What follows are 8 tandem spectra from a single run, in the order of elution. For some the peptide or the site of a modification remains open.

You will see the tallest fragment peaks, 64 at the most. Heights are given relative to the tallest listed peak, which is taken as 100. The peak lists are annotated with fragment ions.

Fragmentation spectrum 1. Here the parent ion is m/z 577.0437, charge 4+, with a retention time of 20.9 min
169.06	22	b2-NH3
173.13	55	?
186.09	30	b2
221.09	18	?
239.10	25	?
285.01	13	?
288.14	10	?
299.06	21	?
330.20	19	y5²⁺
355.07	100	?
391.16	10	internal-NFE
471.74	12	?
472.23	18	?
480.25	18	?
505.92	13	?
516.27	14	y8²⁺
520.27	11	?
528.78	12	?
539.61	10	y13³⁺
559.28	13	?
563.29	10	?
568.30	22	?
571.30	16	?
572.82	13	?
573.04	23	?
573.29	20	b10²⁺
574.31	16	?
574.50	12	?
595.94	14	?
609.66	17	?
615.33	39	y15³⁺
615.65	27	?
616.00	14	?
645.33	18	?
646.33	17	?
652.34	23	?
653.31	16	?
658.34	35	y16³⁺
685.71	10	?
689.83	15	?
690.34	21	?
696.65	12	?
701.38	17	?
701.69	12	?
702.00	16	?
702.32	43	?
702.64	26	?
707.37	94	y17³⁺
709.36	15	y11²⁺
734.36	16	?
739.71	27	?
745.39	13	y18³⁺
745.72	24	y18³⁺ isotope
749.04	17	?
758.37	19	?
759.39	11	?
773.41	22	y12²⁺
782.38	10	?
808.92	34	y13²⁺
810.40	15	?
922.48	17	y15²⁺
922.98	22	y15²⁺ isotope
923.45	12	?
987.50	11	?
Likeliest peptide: ANFENLAKEKEQEDRRKAE
Conf.: 99%
Chemical formula: C96H157N31O35
Monoisotopic mass: 2304.1458 Da
Mass error: -0.1 ppm
Intensity explained: 33%
Cleavages seen: 10 of 18

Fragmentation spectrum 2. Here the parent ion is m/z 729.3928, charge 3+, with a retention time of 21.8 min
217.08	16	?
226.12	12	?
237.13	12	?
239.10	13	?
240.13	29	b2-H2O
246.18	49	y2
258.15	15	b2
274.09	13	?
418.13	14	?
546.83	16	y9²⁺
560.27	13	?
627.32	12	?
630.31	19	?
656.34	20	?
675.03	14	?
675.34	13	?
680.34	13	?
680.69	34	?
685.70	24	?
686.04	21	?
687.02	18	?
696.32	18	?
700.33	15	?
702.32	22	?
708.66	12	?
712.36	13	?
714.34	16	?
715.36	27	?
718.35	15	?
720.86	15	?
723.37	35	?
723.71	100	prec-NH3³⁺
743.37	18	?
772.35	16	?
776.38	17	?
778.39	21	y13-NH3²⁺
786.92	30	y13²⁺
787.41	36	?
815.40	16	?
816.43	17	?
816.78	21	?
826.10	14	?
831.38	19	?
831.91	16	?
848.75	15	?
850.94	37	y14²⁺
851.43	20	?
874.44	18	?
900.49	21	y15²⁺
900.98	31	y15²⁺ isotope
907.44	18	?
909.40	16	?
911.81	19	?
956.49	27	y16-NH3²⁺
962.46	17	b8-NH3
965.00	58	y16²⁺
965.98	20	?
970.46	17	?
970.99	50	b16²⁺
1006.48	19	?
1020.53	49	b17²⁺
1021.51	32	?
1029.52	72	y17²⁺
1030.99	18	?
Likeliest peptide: KEEVKSFMDRKKGFTEVK
Conf.: 90%
Chemical formula: C97H160N26O29S
Monoisotopic mass: 2185.1565 Da
Mass error: +0.0 ppm
Intensity explained: 42%
Cleavages seen: 8 of 17

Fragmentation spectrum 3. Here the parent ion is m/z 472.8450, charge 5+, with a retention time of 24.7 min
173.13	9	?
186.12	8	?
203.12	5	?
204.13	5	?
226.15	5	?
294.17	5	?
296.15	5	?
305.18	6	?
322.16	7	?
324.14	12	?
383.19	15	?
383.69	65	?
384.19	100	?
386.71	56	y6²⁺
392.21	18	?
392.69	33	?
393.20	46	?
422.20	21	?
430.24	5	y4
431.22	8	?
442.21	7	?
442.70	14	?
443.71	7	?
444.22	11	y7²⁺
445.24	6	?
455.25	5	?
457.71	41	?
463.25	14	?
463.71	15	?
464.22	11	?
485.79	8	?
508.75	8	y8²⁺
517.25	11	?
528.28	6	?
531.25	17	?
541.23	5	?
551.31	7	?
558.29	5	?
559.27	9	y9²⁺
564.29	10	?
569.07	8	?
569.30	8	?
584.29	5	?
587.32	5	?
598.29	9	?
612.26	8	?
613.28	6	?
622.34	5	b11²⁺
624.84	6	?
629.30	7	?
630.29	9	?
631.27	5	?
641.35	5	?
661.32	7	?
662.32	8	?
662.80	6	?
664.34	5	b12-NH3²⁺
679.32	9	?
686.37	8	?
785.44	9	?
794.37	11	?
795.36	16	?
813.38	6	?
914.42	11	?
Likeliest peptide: SDASKKRLIEDTEDWRPRTG
Conf.: 90%
Chemical formula: C99H162N32O35
Monoisotopic mass: 2359.1880 Da
Mass error: +0.2 ppm
Intensity explained: 12%
Cleavages seen: 5 of 19

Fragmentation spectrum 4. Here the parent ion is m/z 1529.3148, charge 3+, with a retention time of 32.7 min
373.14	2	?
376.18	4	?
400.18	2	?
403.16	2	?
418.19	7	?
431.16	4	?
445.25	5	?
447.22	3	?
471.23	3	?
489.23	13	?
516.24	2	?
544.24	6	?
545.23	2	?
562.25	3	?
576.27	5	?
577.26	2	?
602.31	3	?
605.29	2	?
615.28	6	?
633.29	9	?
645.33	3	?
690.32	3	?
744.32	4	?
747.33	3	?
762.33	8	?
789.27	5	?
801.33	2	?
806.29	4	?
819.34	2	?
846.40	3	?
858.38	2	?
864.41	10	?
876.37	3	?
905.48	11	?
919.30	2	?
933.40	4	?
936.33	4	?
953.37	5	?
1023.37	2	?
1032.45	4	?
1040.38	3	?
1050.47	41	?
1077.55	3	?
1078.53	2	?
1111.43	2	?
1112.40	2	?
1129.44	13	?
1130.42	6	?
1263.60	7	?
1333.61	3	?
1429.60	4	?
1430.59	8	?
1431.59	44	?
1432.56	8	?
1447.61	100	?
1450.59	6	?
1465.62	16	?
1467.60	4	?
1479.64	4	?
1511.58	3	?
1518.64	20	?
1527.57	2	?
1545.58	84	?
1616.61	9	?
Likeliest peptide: no peptide assigned

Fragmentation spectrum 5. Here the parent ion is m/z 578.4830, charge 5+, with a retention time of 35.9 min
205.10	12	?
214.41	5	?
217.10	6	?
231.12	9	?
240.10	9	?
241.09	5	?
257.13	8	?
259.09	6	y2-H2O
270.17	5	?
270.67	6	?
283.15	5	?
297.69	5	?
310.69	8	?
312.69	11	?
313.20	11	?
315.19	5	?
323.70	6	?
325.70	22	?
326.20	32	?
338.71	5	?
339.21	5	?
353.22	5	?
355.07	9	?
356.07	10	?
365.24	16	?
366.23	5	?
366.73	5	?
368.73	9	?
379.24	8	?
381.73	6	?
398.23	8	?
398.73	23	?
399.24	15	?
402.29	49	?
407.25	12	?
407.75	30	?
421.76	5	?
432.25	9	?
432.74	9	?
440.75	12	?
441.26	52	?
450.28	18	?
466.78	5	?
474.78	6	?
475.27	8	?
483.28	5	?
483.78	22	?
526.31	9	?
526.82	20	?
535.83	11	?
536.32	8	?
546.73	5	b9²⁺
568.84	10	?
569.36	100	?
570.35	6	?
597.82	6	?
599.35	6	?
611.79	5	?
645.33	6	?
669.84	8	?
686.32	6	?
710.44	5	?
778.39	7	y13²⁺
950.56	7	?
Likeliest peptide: AMKDEEKMEIQEMQLKEAKHIAEE
Conf.: 60%
Could also be: something else, probability 40%

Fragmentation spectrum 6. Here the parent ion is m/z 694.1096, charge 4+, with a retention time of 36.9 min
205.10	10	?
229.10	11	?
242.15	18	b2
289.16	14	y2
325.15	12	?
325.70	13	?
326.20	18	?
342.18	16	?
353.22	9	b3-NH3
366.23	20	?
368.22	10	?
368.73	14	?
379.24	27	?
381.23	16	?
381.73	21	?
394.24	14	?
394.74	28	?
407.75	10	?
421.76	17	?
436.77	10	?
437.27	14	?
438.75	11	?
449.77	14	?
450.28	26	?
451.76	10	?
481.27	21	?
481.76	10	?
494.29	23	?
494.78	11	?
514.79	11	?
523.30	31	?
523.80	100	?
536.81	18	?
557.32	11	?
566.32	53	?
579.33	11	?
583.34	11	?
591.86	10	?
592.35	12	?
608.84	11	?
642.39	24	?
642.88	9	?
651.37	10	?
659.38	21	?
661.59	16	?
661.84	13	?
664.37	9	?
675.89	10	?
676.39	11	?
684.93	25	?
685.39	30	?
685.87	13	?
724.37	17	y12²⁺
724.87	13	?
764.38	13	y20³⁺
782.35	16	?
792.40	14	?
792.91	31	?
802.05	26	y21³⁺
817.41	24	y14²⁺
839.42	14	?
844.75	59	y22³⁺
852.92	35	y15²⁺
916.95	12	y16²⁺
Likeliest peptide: LQKLEEAEKAADESERGMKVIENR
Conf.: 90%
Chemical formula: C115H197N35O42S
Monoisotopic mass: 2772.4076 Da
Mass error: +0.6 ppm
Intensity explained: 19%
Cleavages seen: 8 of 23

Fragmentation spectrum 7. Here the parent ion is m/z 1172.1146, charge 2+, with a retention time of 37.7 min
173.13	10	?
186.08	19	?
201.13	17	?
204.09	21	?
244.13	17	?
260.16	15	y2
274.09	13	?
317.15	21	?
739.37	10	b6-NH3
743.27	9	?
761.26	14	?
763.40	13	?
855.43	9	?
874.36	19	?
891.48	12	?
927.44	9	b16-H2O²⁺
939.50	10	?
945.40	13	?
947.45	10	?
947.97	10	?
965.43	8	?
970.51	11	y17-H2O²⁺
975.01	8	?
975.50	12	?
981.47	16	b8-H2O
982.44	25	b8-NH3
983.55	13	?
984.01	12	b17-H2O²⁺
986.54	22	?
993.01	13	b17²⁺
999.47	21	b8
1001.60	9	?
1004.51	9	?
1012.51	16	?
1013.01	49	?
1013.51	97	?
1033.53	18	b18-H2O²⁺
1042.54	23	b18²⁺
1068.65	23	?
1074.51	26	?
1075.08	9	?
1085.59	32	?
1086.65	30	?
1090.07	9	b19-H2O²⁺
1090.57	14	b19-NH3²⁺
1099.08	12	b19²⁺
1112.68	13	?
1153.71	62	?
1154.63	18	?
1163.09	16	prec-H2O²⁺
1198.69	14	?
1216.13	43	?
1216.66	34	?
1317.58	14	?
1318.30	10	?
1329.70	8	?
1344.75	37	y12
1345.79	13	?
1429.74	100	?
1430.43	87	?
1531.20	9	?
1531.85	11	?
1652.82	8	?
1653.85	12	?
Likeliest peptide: QEKQELNEPPKQSTSFLVLQ
Conf.: 60%
Could also be: something else, probability 40%

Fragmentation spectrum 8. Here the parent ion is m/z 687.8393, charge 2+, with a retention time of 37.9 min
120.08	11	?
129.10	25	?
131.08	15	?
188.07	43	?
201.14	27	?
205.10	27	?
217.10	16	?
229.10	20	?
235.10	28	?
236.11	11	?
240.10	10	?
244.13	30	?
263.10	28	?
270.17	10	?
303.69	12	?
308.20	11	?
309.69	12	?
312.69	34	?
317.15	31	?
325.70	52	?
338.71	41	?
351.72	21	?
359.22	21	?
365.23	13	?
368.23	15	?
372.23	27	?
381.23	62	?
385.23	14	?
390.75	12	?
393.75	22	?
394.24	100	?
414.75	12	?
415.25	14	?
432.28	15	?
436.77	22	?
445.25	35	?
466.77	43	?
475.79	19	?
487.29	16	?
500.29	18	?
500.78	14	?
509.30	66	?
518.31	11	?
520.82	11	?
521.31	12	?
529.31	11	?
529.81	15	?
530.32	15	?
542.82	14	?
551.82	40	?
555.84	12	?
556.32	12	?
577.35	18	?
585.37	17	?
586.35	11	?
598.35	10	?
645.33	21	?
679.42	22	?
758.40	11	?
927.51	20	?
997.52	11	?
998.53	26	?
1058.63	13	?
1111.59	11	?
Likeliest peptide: unknown

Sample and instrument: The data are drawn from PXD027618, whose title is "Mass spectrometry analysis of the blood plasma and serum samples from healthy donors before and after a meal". The sample derives from Homo sapiens. Sample details: material: blood serum; clinical group: healthy; extract: endogenous peptides (below 10 kDa ultrafiltrate, C18 desalted). Protease treatment was omitted before the peptides were measured. What were the spectra measured on? Q Exactive HF.